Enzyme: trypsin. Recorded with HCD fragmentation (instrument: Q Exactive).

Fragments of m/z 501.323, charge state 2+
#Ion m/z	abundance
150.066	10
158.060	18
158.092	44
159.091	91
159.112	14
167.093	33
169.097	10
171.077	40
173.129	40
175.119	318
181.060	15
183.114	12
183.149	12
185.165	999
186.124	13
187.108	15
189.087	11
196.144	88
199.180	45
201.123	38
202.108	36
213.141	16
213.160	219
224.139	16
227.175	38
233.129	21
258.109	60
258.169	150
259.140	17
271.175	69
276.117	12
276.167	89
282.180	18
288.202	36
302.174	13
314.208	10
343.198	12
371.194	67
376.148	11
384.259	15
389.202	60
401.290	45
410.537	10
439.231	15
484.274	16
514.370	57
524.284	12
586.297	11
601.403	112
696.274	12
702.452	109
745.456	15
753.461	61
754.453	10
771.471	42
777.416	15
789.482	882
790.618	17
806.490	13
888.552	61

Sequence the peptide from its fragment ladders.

In neutral form, the 2+ precursor at m/z 501.323 has a mass of 1000.631 Da.

y ladder, starting at 19.018 for water plus a proton, read from the C-terminus:
y1 175.119: +156.101 = R
y2 288.202: +113.083 = L/I
y3 401.290: +113.088 = L/I
y4 514.370: +113.080 = L/I
y5 601.403: +87.033 = S
y6 702.452: +101.049 = T
y7 789.482: +87.030 = S
y8 888.552: +99.070 = V
From: last y ion; to: whole peptide (MH+); difference: 113.09 = L/I

Result: LVSTSIIIR, 1000.628 Da (calculated). Caveat: nothing in these steps tells L from I.

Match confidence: 0.99
Assigned peaks: 158.092 y1-NH3; 159.112 internal-VS-CO; 169.097 internal-VS-H2O; 171.077 internal-ST-H2O; 173.129 internal-SI-CO; 175.119 y1; 183.114 internal-SI-H2O; 185.165 a2; 187.108 internal-VS; 189.087 internal-ST; 199.180 internal-II-CO; 201.123 internal-SI; 213.160 b2; 227.175 internal-II; 258.109 internal-STS-H2O; 271.175 y2-NH3; 276.117 internal-STS; 282.180 b3-H2O; 288.202 y2; 314.208 internal-SII; 384.259 y3-NH3; 389.202 internal-STSI; 401.290 y3; 514.370 y4; 601.403 y5; 702.452 y6; 771.471 y7-H2O; 789.482 y7; 888.552 y8